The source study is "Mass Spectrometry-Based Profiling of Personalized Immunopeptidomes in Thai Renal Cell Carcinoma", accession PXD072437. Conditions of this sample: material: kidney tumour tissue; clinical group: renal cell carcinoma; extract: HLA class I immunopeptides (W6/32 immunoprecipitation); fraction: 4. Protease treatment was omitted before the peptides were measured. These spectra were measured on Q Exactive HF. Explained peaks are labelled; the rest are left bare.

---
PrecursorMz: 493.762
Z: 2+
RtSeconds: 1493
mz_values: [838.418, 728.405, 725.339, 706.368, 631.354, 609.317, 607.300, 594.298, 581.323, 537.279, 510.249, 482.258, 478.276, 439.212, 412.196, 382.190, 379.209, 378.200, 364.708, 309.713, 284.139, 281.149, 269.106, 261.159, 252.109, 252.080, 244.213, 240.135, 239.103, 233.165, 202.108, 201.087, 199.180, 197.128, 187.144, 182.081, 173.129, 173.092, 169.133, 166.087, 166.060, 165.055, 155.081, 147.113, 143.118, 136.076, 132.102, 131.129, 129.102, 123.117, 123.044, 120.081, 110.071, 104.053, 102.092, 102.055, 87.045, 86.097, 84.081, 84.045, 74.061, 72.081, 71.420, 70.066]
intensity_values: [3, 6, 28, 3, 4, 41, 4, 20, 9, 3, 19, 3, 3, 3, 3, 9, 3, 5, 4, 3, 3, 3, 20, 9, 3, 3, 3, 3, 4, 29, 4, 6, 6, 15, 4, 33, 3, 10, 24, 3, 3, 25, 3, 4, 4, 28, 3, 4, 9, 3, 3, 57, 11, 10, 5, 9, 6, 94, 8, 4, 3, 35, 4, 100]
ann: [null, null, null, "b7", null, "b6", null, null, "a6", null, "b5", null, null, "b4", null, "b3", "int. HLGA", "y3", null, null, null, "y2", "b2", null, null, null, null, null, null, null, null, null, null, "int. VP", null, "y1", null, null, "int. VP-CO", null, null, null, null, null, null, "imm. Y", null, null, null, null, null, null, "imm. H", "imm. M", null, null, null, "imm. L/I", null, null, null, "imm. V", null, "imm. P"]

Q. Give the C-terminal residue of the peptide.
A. Residue: tyrosine (Y).

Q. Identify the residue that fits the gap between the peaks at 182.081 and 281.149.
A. That is a gap of 99.068, so it matches valine (V) (residue mass 99.068).

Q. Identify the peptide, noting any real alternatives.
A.
1. MHLGAVPVY (confidence 99%)

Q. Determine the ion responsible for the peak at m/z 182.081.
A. Peak m/z 182.081 -> y1: the last residue (Y), charge 1+.

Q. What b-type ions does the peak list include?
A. b2, b3, b4, b5, b6 and b7.